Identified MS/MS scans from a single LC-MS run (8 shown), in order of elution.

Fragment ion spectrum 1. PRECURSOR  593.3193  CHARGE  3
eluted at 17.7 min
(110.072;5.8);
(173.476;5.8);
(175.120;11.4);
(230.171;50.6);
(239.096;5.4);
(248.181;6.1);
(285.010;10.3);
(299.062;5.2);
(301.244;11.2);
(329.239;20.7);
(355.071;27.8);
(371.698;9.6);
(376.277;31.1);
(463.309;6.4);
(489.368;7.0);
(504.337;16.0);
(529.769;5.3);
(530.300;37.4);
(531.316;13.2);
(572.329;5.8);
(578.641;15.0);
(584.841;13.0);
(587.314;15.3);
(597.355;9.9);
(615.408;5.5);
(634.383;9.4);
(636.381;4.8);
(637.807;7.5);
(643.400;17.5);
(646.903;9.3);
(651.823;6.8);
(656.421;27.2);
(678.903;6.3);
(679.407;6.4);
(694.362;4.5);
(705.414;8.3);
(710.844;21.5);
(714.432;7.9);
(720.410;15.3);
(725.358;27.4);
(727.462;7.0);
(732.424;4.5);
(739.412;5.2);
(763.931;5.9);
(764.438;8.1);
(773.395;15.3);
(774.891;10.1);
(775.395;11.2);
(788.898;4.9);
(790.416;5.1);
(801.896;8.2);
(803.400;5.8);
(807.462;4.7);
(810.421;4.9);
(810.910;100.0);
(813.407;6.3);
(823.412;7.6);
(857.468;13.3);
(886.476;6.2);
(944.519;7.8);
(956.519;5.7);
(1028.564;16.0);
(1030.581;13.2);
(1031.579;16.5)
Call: [+229.1629]-VFGTATTESEQK[+229.1629] plus a sodium ion in place of a proton (+21.982 Da), site not determined (prob. 0.90)
Source protein: Large ribosomal subunit protein uL4 C-terminal domain-containing protein (CHLRE_09g397697v5, A8J0I0)
Protein's organism: Chlamydomonas reinhardtii
Precursor neutral mass: 1776.936 Da
Annotated peaks:
| m/z | ion |
|---|---|
| 376.277 | y1 +K[+229.1629] |
| 504.337 | y2 +Q |
| 720.410 | y4 +SE |
| 651.823 | y10^2 |
| 725.358 | y11^2 +F |
| 329.239 | b1 +[+229.1629]-V |
| 634.383 | b4 +FGT |
| 705.414 | b5 +A |
| 301.244 | a1 |
| 587.314 | p-H2O^3 |
| 230.171 | cleaved tag |

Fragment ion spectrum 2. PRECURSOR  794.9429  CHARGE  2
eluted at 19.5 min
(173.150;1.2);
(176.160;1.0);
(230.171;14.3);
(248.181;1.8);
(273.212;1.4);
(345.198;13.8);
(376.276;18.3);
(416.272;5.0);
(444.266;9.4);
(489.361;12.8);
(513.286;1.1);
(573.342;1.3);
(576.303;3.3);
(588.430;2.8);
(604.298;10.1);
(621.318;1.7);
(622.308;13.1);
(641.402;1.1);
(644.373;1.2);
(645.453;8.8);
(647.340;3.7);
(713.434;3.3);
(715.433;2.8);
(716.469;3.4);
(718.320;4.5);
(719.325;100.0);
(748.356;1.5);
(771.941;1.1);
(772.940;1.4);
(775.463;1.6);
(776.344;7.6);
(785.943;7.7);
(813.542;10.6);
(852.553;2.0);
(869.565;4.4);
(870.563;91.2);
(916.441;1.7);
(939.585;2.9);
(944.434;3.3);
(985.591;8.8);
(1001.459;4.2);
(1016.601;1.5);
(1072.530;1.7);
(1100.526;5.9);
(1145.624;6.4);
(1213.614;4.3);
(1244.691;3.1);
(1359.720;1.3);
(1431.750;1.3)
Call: [+229.1629]-DVC[+57.0215]N[+0.9840]GPAGVLK[+229.1629] (prob. 0.99)
PTMs: a TMT 6/10/11-plex tag on the N-terminus, carbamidomethylation on C3, deamidation on N4 and a TMT 6/10/11-plex tag on K11
Precursor mass error: +1.0 ppm
Matched intensity: 86%
Source protein: Pherophorin domain-containing protein (CHLRE_02g095150v5, A0A2K3E1Y4)
Protein's organism: Chlamydomonas reinhardtii
Precursor neutral mass: 1587.871 Da
Stretches of unproven order: P6-A7
Annotated peaks:
| m/z | ion |
|---|---|
| 376.276 | y1 +K[+229.1629] |
| 489.361 | y2 +L |
| 588.430 | y3 +V |
| 645.453 | y4 +G |
| 813.542 | y6 +PA |
| 870.563 | y7 +G |
| 985.591 | y8 +N[+0.9840] |
| 1145.624 | y9 +C[+57.0215] |
| 1244.691 | y10 +V |
| 345.198 | b1 +[+229.1629]-D |
| 444.266 | b2 +V |
| 604.298 | b3 +C[+57.0215] |
| 719.325 | b4 +N[+0.9840] |
| 776.344 | b5 +G |
| 944.434 | b7 +PA |
| 1001.459 | b8 +G |
| 1100.526 | b9 +V |
| 1213.614 | b10 +L |
| 416.272 | a2 |
| 576.303 | a3 |
| 748.356 | a5 |
| 916.441 | a7 |
| 1072.530 | a9 |
| 785.943 | p-H2O^2 |
| 230.171 | cleaved tag |

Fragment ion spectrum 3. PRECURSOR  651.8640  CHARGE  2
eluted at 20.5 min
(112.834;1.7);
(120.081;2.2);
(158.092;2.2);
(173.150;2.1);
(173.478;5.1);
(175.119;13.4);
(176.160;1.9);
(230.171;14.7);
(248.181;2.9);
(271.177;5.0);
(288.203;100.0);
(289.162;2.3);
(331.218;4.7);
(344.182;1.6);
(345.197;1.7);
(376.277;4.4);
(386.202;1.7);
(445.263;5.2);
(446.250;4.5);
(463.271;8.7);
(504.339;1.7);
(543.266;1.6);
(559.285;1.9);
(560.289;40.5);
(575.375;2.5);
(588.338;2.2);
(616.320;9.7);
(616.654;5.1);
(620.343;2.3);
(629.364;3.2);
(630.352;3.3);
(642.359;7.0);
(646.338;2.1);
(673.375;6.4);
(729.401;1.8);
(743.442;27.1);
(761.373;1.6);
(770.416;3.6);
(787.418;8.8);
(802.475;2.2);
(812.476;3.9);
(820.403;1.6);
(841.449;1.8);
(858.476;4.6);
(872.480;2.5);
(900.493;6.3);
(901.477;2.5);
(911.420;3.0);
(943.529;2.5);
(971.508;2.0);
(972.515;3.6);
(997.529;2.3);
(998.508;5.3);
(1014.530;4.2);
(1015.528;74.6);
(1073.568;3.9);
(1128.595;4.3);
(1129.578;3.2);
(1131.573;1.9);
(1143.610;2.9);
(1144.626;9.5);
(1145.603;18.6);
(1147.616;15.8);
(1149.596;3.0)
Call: [+229.1629]-TNN[+0.9840]LNLDIR (prob. 0.99)
PTMs: a TMT 6/10/11-plex tag on the N-terminus and deamidation on N3
Precursor mass error: -0.6 ppm
Matched intensity: 67%
Source protein: Pherophorin domain-containing protein (CHLRE_05g238687v5, A0A2K3DT09)
Protein's organism: Chlamydomonas reinhardtii
Precursor neutral mass: 1301.713 Da
Stretches of unproven order: none
Annotated peaks:
| m/z | ion |
|---|---|
| 175.119 | y1 +R |
| 288.203 | y2 +I |
| 630.352 | y5 +NLD |
| 743.442 | y6 +L |
| 858.476 | y7 +N[+0.9840] |
| 972.515 | y8 +N |
| 331.218 | b1 +[+229.1629]-T |
| 445.263 | b2 +N |
| 560.289 | b3 +N[+0.9840] |
| 673.375 | b4 +L |
| 787.418 | b5 +N |
| 900.493 | b6 +L |
| 1015.528 | b7 +D |
| 1128.595 | b8 +I |
| 158.092 | y1-NH3 |
| 271.177 | y2-NH3 |
| 386.202 | y3-NH3 |
| 841.449 | y7-NH3 |
| 543.266 | b3-NH3 |
| 997.529 | b7-H2O |
| 998.508 | b7-NH3 |
| 230.171 | cleaved tag |

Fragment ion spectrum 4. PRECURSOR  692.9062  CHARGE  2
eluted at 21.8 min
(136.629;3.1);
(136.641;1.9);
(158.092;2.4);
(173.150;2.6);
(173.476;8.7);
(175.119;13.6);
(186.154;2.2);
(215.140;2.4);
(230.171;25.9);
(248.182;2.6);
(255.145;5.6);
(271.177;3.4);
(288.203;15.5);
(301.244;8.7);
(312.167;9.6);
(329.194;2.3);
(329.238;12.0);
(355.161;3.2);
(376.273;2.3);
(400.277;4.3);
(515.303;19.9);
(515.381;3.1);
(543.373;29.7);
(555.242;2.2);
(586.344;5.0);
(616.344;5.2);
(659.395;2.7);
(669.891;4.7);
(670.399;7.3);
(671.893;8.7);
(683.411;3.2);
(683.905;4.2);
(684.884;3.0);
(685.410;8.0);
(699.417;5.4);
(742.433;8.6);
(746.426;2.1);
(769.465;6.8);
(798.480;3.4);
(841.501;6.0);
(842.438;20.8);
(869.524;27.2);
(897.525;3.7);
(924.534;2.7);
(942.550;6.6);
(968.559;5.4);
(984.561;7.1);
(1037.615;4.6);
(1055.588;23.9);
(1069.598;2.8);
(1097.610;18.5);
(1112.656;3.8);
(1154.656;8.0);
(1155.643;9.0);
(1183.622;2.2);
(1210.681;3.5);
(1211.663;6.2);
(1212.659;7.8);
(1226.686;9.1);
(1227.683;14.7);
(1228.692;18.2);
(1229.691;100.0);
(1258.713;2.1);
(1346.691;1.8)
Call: [+229.1629]-VADAVGVTLGPR picked at isotope +1 (prob. 0.90)
PTMs: a TMT 6/10/11-plex tag on the N-terminus
Matched intensity: 37%
Precursor neutral mass: 1383.798 Da (M+1 peak)
Stretches of unproven order: none
Annotated peaks:
| m/z | ion |
|---|---|
| 175.119 | y1 +R |
| 329.194 | y3 +GP |
| 699.417 | y7 |
| 798.480 | y8 +V |
| 869.524 | y9 +A |
| 1055.588 | y11 +AD |
| 329.238 | b1 +[+229.1629]-V |
| 400.277 | b2 +A |
| 515.303 | b3 +D |
| 586.344 | b4 +A |
| 685.410 | b5 +V |
| 742.433 | b6 +G |
| 841.501 | b7 +V |
| 942.550 | b8 +T |
| 1112.656 | b10 +LG |
| 158.092 | y1-NH3 |
| 255.145 | y2-NH3 |
| 312.167 | y3-NH3 |
| 924.534 | b8-H2O |
| 1037.615 | b9-H2O |
| 301.244 | a1 |
| 683.411 | p-H2O^2 |
| 683.905 | p-NH3^2 |
| 230.171 | cleaved tag |

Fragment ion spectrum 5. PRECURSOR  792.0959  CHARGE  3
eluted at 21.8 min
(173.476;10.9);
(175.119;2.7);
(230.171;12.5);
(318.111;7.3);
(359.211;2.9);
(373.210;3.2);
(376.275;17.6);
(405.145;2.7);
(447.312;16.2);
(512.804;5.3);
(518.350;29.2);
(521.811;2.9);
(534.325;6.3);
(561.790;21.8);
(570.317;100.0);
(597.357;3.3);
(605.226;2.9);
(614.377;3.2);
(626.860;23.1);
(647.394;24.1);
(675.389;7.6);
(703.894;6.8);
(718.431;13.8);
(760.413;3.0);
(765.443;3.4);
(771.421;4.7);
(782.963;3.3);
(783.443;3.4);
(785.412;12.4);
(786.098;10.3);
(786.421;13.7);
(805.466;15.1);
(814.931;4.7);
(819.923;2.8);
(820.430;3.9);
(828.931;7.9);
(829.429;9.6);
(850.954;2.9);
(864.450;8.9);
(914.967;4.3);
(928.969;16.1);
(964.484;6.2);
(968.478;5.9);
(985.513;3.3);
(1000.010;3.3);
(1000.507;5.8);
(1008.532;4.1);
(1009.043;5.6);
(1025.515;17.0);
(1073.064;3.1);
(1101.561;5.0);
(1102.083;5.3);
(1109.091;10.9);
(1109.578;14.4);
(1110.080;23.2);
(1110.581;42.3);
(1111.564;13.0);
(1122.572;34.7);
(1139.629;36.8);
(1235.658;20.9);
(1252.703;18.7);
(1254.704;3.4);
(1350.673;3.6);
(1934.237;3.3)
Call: [+229.1629]-EVRPALEDLPGM[+31.9898]SAEAAK[+229.1629] (prob. 0.90)
PTMs: a TMT 6/10/11-plex tag on the N-terminus, dioxidation on M12 and a TMT 6/10/11-plex tag on K18
Precursor mass error: +1.8 ppm
Matched intensity: 75%
Source protein: Flagellar associated protein (CHLRE_14g614850v5, A0A2K3CXH6)
Protein's organism: Chlamydomonas reinhardtii
Precursor neutral mass: 2373.266 Da
Stretches of unproven order: V2-R3, P4-E7
Annotated peaks:
| m/z | ion |
|---|---|
| 376.275 | y1 +K[+229.1629] |
| 447.312 | y2 +A |
| 518.350 | y3 +A |
| 647.394 | y4 +E |
| 718.431 | y5 +A |
| 805.466 | y6 +S |
| 968.478 | y7 +M[+31.9898] |
| 1025.515 | y8 +G |
| 1122.572 | y9 +P |
| 561.790 | y9^2 |
| 1235.658 | y10 +L |
| 1350.673 | y11 +D |
| 1008.532 | y17^2 |
| 359.211 | b1 +[+229.1629]-E |
| 614.377 | b3 +VR |
| 512.804 | b7^2 |
| 1139.629 | b8 +D |
| 570.317 | b8^2 |
| 1252.703 | b9 +L |
| 626.860 | b9^2 |
| 675.389 | b10^2 +P |
| 703.894 | b11^2 +G |
| 785.412 | b12^2 +M[+31.9898] |
| 828.931 | b13^2 +S |
| 864.450 | b14^2 +A |
| 928.969 | b15^2 +E |
| 964.484 | b16^2 +A |
| 1000.010 | b17^2 +A |
| 597.357 | b3-NH3 |
| 765.443 | b5-NH3 |
| 819.923 | b13-H2O^2 |
| 786.098 | p-H2O^3 |
| 786.421 | p-NH3^3 |
| 318.111 | internal-PGM[+31.9898] |
| 405.145 | internal-PGM[+31.9898]S |
| 605.226 | internal-PGM[+31.9898]SAE |
| 230.171 | cleaved tag |
| 820.430 | b13-H2O^2+i |
| 829.429 | b13^2+i |
| 1000.507 | b17^2+i |

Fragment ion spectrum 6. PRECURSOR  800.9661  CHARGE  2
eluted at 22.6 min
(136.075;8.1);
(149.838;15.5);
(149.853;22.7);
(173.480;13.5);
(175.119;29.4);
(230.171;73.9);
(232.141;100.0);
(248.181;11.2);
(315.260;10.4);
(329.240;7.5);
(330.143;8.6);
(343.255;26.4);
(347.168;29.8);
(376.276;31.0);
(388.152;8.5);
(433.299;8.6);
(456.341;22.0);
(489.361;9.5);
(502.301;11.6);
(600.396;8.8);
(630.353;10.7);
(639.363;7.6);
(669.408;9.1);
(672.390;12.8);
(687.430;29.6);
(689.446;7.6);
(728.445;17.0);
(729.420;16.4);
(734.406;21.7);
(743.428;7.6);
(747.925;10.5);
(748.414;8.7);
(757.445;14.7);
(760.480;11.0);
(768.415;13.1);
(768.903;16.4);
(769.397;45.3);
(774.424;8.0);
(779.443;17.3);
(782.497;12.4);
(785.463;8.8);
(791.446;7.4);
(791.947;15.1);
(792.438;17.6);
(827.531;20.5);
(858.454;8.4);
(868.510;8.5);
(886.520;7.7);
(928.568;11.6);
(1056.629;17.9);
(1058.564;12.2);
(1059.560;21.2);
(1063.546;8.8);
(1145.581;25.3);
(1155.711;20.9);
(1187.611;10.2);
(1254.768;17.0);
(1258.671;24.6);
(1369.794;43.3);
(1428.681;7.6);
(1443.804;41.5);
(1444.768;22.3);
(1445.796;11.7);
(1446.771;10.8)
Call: [+229.1629]-LLSGQVTQVVN[+0.9840]GR (prob. 0.99)
PTMs: a TMT 6/10/11-plex tag on the N-terminus and deamidation on N11
Precursor mass error: +1.8 ppm
Matched intensity: 47%
Source protein: SMP-LTD domain-containing protein (CHLRE_01g044650v5, A0A2K3E7M4)
Protein's organism: Chlamydomonas reinhardtii
Precursor neutral mass: 1599.918 Da
Stretches of unproven order: none
Annotated peaks:
| m/z | ion |
|---|---|
| 175.119 | y1 +R |
| 232.141 | y2 +G |
| 347.168 | y3 +N[+0.9840] |
| 774.424 | y7 |
| 1058.564 | y10 +GQV |
| 1145.581 | y11 +S |
| 1258.671 | y12 +L |
| 343.255 | b1 +[+229.1629]-L |
| 456.341 | b2 +L |
| 600.396 | b4 +SG |
| 728.445 | b5 +Q |
| 827.531 | b6 +V |
| 928.568 | b7 +T |
| 1056.629 | b8 +Q |
| 1155.711 | b9 +V |
| 1254.768 | b10 +V |
| 1369.794 | b11 +N[+0.9840] |
| 330.143 | y3-NH3 |
| 315.260 | a1 |
| 791.947 | p-H2O^2 |
| 230.171 | cleaved tag |

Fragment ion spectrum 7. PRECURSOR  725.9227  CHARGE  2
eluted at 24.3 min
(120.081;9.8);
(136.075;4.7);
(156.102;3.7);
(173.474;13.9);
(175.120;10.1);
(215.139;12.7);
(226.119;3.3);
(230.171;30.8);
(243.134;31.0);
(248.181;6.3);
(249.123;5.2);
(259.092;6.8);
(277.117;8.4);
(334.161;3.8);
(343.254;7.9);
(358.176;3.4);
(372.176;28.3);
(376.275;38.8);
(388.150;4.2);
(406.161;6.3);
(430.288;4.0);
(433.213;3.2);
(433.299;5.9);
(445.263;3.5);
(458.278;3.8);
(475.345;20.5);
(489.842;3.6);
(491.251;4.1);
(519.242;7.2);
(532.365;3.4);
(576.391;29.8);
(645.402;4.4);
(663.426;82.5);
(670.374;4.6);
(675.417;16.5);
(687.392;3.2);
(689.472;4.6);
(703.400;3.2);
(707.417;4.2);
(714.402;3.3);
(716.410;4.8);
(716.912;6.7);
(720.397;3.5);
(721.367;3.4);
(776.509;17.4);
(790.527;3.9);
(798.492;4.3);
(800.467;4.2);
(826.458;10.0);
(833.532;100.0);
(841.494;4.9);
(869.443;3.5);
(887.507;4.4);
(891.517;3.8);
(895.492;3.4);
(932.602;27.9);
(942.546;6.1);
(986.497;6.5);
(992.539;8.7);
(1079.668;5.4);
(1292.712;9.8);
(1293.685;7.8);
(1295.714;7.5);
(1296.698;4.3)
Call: LEEFVGISTVK[+229.1629] (prob. 0.99)
PTMs: a TMT 6/10/11-plex tag on K11
Precursor mass error: +1.8 ppm
Matched intensity: 67%
Source protein: Oxidation resistance protein 1 (CHLRE_10g439550v5, A0A2K3DAE8)
Protein's organism: Chlamydomonas reinhardtii
Precursor neutral mass: 1449.831 Da
Stretches of unproven order: L1-E2
Annotated peaks:
| m/z | ion |
|---|---|
| 376.275 | y1 +K[+229.1629] |
| 475.345 | y2 +V |
| 576.391 | y3 +T |
| 663.426 | y4 +S |
| 776.509 | y5 +I |
| 833.532 | y6 +G |
| 932.602 | y7 +V |
| 1079.668 | y8 +F |
| 243.134 | b2 +LE |
| 372.176 | b3 +E |
| 519.242 | b4 +F |
| 215.139 | a2 |
| 491.251 | a4 |
| 716.912 | p-H2O^2 |
| 249.123 | internal-EF-CO |
| 259.092 | internal-EE |
| 277.117 | internal-EF |
| 388.150 | internal-EEF-H2O |
| 406.161 | internal-EEF |
| 120.081 | F immonium |
| 230.171 | cleaved tag |

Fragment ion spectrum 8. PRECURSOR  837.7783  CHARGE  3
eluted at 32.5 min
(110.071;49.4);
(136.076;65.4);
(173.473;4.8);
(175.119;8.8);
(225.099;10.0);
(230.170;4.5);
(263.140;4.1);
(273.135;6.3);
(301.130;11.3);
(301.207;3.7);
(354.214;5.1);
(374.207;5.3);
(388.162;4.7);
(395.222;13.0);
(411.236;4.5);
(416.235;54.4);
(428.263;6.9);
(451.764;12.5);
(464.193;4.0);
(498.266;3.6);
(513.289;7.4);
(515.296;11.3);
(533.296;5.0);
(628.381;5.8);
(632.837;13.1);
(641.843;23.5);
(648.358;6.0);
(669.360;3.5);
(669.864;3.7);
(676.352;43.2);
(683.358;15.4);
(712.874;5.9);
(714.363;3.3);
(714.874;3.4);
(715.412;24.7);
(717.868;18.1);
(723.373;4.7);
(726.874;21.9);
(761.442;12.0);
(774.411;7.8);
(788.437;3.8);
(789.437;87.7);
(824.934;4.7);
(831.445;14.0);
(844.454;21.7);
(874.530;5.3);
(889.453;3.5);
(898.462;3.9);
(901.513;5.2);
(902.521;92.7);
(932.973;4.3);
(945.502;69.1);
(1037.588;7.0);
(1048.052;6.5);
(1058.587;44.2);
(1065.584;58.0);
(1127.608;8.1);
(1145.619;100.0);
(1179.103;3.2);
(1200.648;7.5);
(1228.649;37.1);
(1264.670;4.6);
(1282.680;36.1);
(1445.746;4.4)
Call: [+229.1629]-ADPYLLYYHSITESISGPVR picked at isotope +1 (prob. 0.99)
PTMs: a TMT 6/10/11-plex tag on the N-terminus
Matched intensity: 94%
Source protein: Pherophorin domain-containing protein (CHLRE_12g551552v5, A0A2K3D739)
Protein's organism: Chlamydomonas reinhardtii
Precursor neutral mass: 2510.313 Da (M+1 peak)
Stretches of unproven order: G17-V19
Annotated peaks:
| m/z | ion |
|---|---|
| 175.119 | y1 +R |
| 428.263 | y4 +GPV |
| 515.296 | y5 +S |
| 628.381 | y6 +I |
| 715.412 | y7 +S |
| 844.454 | y8 +E |
| 945.502 | y9 +T |
| 1058.587 | y10 +I |
| 1145.619 | y11 +S |
| 1282.680 | y12 +H |
| 641.843 | y12^2 |
| 1445.746 | y13 +Y |
| 723.373 | y13^2 |
| 1048.052 | y18^2 |
| 301.207 | b1 +[+229.1629]-A |
| 416.235 | b2 +D |
| 513.289 | b3 +P |
| 676.352 | b4 +Y |
| 789.437 | b5 +L |
| 902.521 | b6 +L |
| 1065.584 | b7 +Y |
| 1228.649 | b8 +Y |
| 683.358 | b9^2 +H |
| 726.874 | b10^2 +S |
| 898.462 | b13^2 +ITE |
| 354.214 | y3-NH3 |
| 411.236 | y4-NH3 |
| 498.266 | y5-NH3 |
| 1127.608 | y11-H2O |
| 1264.670 | y12-H2O |
| 632.837 | y12-H2O^2 |
| 714.363 | y13-H2O^2 |
| 717.868 | b10-H2O^2 |
| 774.411 | b11-H2O^2 |
| 824.934 | b12-H2O^2 |
| 889.453 | b13-H2O^2 |
| 932.973 | b14-H2O^2 |
| 648.358 | a4 |
| 761.442 | a5 |
| 874.530 | a6 |
| 1037.588 | a7 |
| 1200.648 | a8 |
| 831.445 | p-H2O^3 |
| 225.099 | internal-HS |
| 273.135 | internal-YH-CO |
| 301.130 | internal-YH |
| 374.207 | internal-PYL |
| 388.162 | internal-YHS |
| 464.193 | internal-YYH |
| 110.071 | H immonium |
| 136.076 | Y immonium |
| 230.170 | cleaved tag |

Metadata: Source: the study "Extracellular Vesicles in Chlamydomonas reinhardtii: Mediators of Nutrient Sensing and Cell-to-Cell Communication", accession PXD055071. Origin (species): Chlamydomonas reinhardtii. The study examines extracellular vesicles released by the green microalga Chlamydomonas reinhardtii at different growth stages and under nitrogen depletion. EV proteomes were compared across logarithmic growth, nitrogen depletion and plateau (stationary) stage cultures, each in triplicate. Experimental condition: material: extracellular vesicles from culture medium. Digestion protease: trypsin. Instrument: Orbitrap Fusion (fragmentation by HCD).